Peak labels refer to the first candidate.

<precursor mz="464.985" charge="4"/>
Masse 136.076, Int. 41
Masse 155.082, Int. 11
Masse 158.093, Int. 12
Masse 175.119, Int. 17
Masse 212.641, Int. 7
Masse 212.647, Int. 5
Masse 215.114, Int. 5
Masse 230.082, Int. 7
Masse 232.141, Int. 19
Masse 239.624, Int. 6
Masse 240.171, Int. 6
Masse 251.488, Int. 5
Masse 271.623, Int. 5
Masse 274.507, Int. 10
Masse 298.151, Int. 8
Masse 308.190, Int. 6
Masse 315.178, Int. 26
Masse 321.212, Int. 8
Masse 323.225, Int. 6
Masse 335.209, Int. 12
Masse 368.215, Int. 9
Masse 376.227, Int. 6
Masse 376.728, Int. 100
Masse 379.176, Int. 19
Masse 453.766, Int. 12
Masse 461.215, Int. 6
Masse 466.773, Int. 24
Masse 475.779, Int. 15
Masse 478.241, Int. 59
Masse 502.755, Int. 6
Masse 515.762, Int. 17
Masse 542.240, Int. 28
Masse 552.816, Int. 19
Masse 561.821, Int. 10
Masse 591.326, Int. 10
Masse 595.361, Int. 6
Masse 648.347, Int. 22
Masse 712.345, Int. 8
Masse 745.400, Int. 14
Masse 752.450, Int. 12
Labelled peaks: y1 +R 175.119; y2 +G 232.141; y3 +M(ox) 379.176; y4 +Y 542.240; y4++ 271.623; y6 +GI 712.345; b3++ +(tmtpro)-RAH 335.209; y1-NH3 158.093; y2-NH3 215.114; y3-CH4SO 315.178; y4-CH4SO 478.241; y4-CH4SO++ 239.624; y5-CH4SO 591.326; y6-CH4SO 648.347; y7-CH4SO 745.400; b4-H3PO4 752.450; b4-H3PO4++ 376.728; b6-H3PO4++ 475.779; b6-H2O++ 515.762; b8-H3PO4++ 552.816; internal-PG 155.082; immonium Y 136.076
Assignment: (tmtpro)-RAHT(ph)PTPGIYM(ox)GR
Assignment confidence: 0.98
Modified residues: a TMTpro tag on the N-terminus, phosphorylation on T4 and oxidation on M11; Matched intensity: 76%; Source protein: Transformer-2 protein homolog alpha (Tra2a, Q6PFR5); Organism: Mus musculus; Neutral mass: 1855.911 Da

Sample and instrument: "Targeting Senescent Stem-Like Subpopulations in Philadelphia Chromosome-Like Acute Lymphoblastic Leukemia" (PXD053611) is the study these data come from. organism=Mus musculus. Sample conditions: run type: fraction series; material: leukemia cells from xenograft; health: CRLF2-rearranged Ph-like B-cell acute lymphoblastic leukemia; treatment: ruxolitinib in vivo; extract: TiO2 phosphopeptide enrichment; mixed channels: ruxolitinib 0, 3, 7, 28, 56 days in two xenograft models; fraction: 9. The proteins underwent trypsin digestion. Mass spectrometer: Q Exactive HF. Fragmentation method: HCD.